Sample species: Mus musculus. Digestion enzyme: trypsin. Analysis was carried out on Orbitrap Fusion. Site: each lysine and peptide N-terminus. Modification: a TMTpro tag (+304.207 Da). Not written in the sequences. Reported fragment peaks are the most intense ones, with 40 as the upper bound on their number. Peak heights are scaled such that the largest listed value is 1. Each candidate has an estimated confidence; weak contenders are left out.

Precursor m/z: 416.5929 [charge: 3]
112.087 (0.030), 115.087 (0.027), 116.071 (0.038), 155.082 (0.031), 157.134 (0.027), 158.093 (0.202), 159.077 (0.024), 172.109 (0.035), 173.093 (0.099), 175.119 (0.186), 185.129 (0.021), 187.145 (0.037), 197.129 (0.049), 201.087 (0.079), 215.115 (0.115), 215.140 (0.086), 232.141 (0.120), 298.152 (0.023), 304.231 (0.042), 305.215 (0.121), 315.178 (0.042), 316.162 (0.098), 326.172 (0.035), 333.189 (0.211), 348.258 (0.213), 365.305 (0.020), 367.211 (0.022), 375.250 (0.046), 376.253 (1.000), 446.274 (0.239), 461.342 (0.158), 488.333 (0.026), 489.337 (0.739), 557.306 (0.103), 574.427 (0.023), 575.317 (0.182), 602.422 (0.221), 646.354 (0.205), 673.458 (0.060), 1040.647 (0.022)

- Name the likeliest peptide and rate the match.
  AILAELTGR
Confidence: 99%
Could also be: nothing close

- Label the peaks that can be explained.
  112.087 → imm(R-NH3)
157.134 → int. LA-CO
158.093 → y1-NH3
159.077 → int. TG
173.093 → int. AE-CO
175.119 → y1
185.129 → int. LA
187.145 → int. LT-CO
197.129 → int. LT-H2O
201.087 → int. AE
215.115 → y2-NH3
215.140 → int. LT
232.141 → y2
305.215 → tag ion
315.178 → y3-H2O
316.162 → y3-NH3
333.189 → y3
348.258 → a1
376.253 → b1
446.274 → y4
461.342 → a2
489.337 → b2
557.306 → y5-H2O
574.427 → a3
575.317 → y5
602.422 → b3
646.354 → y6
673.458 → b4

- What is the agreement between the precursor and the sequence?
  The calculated m/z is 416.5929, so the error is -0.1 ppm.

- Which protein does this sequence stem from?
  Pyruvate dehydrogenase E1 component subunit alpha, somatic form, mitochondrial (Pdha1, P35486), residues 133 to 141.

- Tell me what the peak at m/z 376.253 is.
  Ion: b1. m/z: 376.253. Corresponds to the first residue (A), charge 1+.

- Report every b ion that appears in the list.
  b1, b2, b3 and b4.